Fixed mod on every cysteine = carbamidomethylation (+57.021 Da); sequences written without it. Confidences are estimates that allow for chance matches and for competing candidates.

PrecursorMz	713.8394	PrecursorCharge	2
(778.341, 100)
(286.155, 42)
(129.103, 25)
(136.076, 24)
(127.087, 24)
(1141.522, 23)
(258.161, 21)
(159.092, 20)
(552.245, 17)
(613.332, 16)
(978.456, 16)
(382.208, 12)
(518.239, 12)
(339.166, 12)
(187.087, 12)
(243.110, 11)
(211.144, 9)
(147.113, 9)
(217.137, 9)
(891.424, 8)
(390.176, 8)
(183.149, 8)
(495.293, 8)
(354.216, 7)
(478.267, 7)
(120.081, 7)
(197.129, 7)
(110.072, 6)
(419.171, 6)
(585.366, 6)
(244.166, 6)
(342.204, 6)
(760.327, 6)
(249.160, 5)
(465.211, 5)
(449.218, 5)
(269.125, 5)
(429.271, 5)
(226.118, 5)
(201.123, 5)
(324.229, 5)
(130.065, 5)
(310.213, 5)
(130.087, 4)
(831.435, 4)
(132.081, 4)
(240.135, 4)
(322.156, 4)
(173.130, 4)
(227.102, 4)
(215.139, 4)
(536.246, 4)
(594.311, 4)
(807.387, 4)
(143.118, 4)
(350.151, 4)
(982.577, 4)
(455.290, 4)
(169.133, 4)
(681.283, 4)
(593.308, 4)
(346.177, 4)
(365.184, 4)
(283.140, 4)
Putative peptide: VWYSIPESGCTK
Conf.: 0.99
Mods: only the fixed ones
Mass error: +3.1 ppm
Bond coverage: 8 of 11
Precursor neutral mass: 1425.664 Da
Assigned peaks: {"147.113": "y1 +K", "465.211": "y4 +GCT", "552.245": "y5 +S", "681.283": "y6 +E", "778.341": "y7 +P", "891.424": "y8 +I", "978.456": "y9 +S", "1141.522": "y10 +Y", "286.155": "b2 +VW", "449.218": "b3 +Y", "536.246": "b4 +S", "129.103": "y1-H2O", "130.087": "y1-NH3", "760.327": "y7-H2O", "518.239": "b4-H2O", "258.161": "a2", "173.130": "int SI-CO", "183.149": "int IP-CO", "201.123": "int SI", "211.144": "int IP", "227.102": "int PE", "322.156": "int WY-CO", "350.151": "int WY", "136.076": "imm. Y", "159.092": "imm. W"}

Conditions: The sample originates from Saccharomyces cerevisiae. Experimental condition: material: affinity-purified protein complexes from cell lysate; medium: YPD rich medium; time: grown to OD600 1.0; extract: anti-FLAG or IgG bead affinity purification, on-bead trypsin digest. Cleavage enzyme: trypsin. The mass spectrometer used was Q Exactive HF, with HCD as the fragmentation method.